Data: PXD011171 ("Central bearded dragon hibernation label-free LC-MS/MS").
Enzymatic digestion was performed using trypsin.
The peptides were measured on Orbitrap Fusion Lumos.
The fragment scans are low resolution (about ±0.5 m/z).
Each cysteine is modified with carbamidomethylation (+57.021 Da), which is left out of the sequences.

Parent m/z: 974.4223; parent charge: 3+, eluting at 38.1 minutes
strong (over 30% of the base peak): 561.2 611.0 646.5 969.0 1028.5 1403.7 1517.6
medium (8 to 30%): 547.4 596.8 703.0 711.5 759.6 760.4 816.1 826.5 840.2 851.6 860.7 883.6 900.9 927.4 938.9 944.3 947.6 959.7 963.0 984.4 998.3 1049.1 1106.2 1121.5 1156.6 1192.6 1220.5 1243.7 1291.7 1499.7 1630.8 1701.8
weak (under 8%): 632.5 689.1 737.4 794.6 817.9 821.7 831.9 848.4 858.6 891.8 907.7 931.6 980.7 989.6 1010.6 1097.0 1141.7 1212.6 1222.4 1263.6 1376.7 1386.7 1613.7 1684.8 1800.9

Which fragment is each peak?
ion	m/z
b9 2+	561.2
b10 2+	611.0
b11 2+	646.5
b12 2+	703.0
y5	711.5
y12 2+ or b13 2+	759.6
y13 2+	816.1
b14 2+	840.2
y14 2+	851.6
b15 2+	883.6
y15 2+	900.9
y7 or b7	927.4
b16 2+	947.6
b8	984.4
y17 2+ or b17 2+	998.3
y8-H2O	1010.6
y8	1028.5
b19-H2O 2+	1097.0
b19 2+	1106.2
b9	1121.5
y20 2+	1141.7
y9	1156.6
a10	1192.6
b10	1220.5
y10	1243.7
a11	1263.6
b11	1291.7
y11	1403.7
y12-H2O	1499.7
y12	1517.6
y13-NH3	1613.7
y13	1630.8
y14-NH3	1684.8
y14	1701.8
y15	1800.9

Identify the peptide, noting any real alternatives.
#1 CYRCGETGHVAINCSKTSEVNCYR (0.99)

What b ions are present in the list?
b8, b9, b10, b11, b12, b14, b15, b16 and b19.

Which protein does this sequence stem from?
CCHC-type zinc finger nucleic acid binding protein (CNBP, A0A6J0UBS2), residues 131 to 154.